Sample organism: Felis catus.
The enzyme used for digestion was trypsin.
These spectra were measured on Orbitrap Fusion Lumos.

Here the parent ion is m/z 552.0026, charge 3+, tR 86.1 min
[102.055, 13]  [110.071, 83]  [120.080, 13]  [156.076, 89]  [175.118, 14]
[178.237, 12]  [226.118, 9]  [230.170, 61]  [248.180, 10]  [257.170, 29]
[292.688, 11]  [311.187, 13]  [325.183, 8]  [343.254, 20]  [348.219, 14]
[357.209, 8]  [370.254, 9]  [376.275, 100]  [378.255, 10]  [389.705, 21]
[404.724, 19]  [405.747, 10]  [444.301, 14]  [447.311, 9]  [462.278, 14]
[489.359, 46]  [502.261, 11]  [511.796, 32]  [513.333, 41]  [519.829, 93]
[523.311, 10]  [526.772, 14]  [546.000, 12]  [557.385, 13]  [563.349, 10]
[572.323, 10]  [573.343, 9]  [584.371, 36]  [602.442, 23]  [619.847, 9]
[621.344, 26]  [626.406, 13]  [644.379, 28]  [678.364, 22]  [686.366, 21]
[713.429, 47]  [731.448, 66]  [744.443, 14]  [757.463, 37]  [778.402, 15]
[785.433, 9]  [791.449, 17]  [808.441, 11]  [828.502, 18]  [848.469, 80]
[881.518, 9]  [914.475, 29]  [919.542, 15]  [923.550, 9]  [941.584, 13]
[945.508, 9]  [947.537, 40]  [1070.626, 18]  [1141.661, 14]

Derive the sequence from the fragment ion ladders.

The neutral mass of the precursor (m/z 552.0026, 3+) is 1652.986 Da.

y series, reading in from the C-terminus, initial value water plus a proton (19.018):
y1 376.275: +357.257 = K(+229.16)
y2 513.333: +137.058 = H
y3 584.371: +71.038 = A
y? 923.550: +339.179 = a stretch that the mass alone does not identify
Gap between the last y ion and the whole peptide (MH+): 730.44 = a stretch that the mass alone does not identify

b ladder as read from the N-terminus, with a proton (1.007) as the base:
b1 343.254: +342.247 = L/I with the terminal +229.16
b2 444.301: +101.047 = T
b3 557.385: +113.084 = L/I
b5 731.448: +174.063 = a mass that would fit S + S
b6 828.502: +97.054 = P
b7 941.584: +113.082 = L/I
b8 1070.626: +129.042 = E
b9 1141.661: +71.035 = A
From the last b ion to the whole peptide (MH+, less water): 494.32 = a gap consistent with H + K(+229.16)

Together the steps give [TMT6plex]-LTL{174.063}PLEAHK[TMT6plex], with each open stretch written as its mass. L is written for L/I.

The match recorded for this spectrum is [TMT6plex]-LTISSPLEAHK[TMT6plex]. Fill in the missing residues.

SS accounts for the 174.063 gap (calc. 174.064).
Total: 1652.987 Da calculated, 1652.986 Da from the precursor.

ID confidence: 0.99
Marked peaks:
Imm-E	102.055
Imm-H	110.071
cleaved tag	230.170
y2(2+)	257.170
y3(2+)	292.688
b1	343.254
y4(2+)	357.209
y1	376.275
b2	444.301
y6(2+)	462.278
y2	513.333
precursor-18(3+)	546.000
b3	557.385
y3	584.371
b4-18	626.406
b5	731.448
b6	828.502
y6	923.550
b7	941.584
b8	1070.626
b9	1141.661